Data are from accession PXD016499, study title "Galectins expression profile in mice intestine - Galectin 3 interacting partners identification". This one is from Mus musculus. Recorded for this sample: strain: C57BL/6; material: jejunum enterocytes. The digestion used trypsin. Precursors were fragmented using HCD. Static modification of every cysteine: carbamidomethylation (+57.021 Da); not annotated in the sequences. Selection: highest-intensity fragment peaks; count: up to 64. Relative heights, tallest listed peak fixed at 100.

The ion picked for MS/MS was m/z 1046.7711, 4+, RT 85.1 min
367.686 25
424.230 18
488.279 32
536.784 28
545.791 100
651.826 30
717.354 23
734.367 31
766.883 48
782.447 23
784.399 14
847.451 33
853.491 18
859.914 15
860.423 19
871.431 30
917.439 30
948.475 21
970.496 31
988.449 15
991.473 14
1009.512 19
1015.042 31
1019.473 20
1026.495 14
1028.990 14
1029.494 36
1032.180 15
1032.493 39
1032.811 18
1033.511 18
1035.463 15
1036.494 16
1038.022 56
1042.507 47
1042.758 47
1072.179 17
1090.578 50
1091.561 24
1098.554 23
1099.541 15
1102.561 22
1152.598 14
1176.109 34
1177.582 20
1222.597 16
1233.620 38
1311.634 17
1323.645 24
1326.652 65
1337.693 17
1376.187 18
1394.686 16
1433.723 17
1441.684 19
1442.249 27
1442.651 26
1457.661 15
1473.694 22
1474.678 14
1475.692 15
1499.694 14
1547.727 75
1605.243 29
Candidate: RNPQTHLKDPDMVWDFWSLRPESLHQVSFLFSDR - fairly confident, 90%
Mods: none; Molecular formula: C190H279N53O53S; Error: +1.6 ppm; Share of listed intensity explained: 63%; Bond coverage: 15 of 33; Precursor neutral mass: 4183.055 Da; Order not fixed by the main ion series: R1-H6, P10-D11, S18-H25, F29-R34
What each peak is: b9 2+ 545.79 | y25 2+ 1547.73 | y21 2+ 1326.65 | b9 1090.58 | b13 2+ 766.88 | p-NH3 4+ isotope 1042.76 | p-NH3 4+ 1042.51 | y20 2+ 1233.62 | b25 3+ 1029.49 | y19 2+ 1176.11 | b7 847.45 | b8 2+ 488.28 | b6 734.37 | y8 970.50 | b11 2+ 651.83 | y7 871.43 | b15 2+ 917.44 | y26 2+ 1605.24 | b9-H2O 2+ 536.78 | b6 2+ 367.69 | y9 1098.55 | b12 2+ 717.35 | y18 2+ 1102.56 | y17 2+ 1009.51 | b14 2+ isotope 860.42 | y23 2+ 1441.68 | b7 2+ 424.23 | y22 2+ 1376.19 | b26 3+ 1072.18 | b12 1433.72 | b14 2+ 859.91 | y25 3+ 1032.18 | y6 784.40